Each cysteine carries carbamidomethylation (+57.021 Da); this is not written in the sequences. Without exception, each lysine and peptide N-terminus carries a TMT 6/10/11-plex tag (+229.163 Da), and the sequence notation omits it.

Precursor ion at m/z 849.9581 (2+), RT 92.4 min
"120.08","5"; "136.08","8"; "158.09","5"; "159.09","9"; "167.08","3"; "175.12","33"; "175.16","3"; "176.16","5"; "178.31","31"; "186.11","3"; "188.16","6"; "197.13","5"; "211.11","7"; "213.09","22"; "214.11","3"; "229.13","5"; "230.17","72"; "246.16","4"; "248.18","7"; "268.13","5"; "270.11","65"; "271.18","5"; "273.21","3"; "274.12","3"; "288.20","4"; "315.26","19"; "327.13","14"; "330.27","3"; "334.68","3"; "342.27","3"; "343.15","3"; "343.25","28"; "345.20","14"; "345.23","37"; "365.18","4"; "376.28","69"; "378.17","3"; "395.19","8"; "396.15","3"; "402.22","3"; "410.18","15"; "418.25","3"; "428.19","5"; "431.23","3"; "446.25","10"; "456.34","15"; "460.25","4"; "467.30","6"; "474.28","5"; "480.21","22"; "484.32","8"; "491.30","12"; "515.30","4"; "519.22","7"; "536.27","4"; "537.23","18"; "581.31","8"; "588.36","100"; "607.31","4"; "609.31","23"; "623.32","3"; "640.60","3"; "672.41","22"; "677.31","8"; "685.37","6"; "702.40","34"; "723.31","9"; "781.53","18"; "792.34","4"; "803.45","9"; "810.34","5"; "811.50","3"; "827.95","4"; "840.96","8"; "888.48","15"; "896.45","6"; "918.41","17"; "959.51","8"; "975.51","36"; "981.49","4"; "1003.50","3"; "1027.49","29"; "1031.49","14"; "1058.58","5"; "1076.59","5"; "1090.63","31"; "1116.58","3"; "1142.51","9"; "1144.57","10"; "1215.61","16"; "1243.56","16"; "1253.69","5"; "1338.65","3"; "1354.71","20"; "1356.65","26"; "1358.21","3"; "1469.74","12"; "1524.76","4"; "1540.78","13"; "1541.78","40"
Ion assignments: y1 (175.12) | y2 (246.16) | y3 (345.23) | y4 (460.25) | y5 (623.32) | y8 (896.45) | y9 (1027.49) | y10 (1142.51) | y11 (1243.56) | y12 (1356.65) | b1 (343.25) | b2 (456.34) | b4 (672.41) | b5 (803.45) | b8 (1076.59) | y1-NH3 (158.09) | y2-NH3 (229.13) | y12-H2O (1338.65) | b7-H2O (959.51) | b8-H2O (1058.58) | a1 (315.26) | int VYD (378.17) | Imm-Y (136.08) | intact tag (230.17)
Top hit: ILTDMSSVYDVAR
P(correct): 90%
Alternatives: none close
Modifications: only the fixed ones
Calculated mass: 1697.8861 Da
Mass error: +9.1 ppm
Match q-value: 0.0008
Species: Arabidopsis thaliana
Measured neutral mass: 1697.902 Da

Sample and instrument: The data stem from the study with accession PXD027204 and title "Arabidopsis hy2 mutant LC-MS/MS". The sample derives from Arabidopsis thaliana. Experimental condition: strain: Col-4; material: seedlings; genotype: wild type; medium: half-strength Murashige and Skoog, 1% sucrose, agar; fraction: 5. Proteins were digested with trypsin. Precursors were fragmented using HCD; instrument: Orbitrap Fusion Lumos.